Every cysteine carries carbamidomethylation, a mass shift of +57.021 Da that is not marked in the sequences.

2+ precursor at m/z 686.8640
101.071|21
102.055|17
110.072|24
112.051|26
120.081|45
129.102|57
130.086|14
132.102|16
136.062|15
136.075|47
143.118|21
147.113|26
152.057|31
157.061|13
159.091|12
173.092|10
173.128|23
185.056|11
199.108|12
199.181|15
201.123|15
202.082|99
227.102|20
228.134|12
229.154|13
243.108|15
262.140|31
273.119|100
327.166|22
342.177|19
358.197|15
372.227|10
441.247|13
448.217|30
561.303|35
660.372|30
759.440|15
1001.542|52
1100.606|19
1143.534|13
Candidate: SNAVNQVVLWDK (prob. 0.99)
PTMs: none | Molecular formula: C61H97N17O19 | Monoisotopic mass: 1371.7147 Da | Precursor error: -0.9 ppm | Share of listed intensity explained: 59% | From protein: Adipocyte-related X-chromosome expressed sequence 1 (Arxes1, C0HK79) | Location: 97-108 | Taxon: Mus musculus | Precursor neutral mass: 1371.713 Da | Residues whose order the peaks leave open: S1-N2, N5-Q6
Interpreted peaks: 147.113 y1 | 262.140 y2 | 448.217 y3 | 561.303 y4 | 660.372 y5 | 759.440 y6 | 1001.542 y8 | 1100.606 y9 | 202.082 b2 | 273.119 b3 | 129.102 y1-H2O | 130.086 y1-NH3 | 185.056 b2-NH3 | 228.134 QV internal | 243.108 NQ internal | 342.177 VNQ internal | 441.247 VNQV internal | 101.071 imm. Q | 159.091 imm. W

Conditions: The sample was sourced from Mus musculus. The study asks how deficiency of insulin-degrading enzyme (IDE) affects protein homeostasis and the unfolded protein response in pancreatic beta cells. Islets from three IDE knockout and three wild-type non-obese diabetic (NOD) mice were compared by label-free proteomics, each sample injected three times. Conditions of this sample: strain: NOD; material: pancreatic islets. Enzymatic digestion was performed using trypsin. Instrument: timsTOF. The software merged each recognised isotope cluster into one peak at charge 1.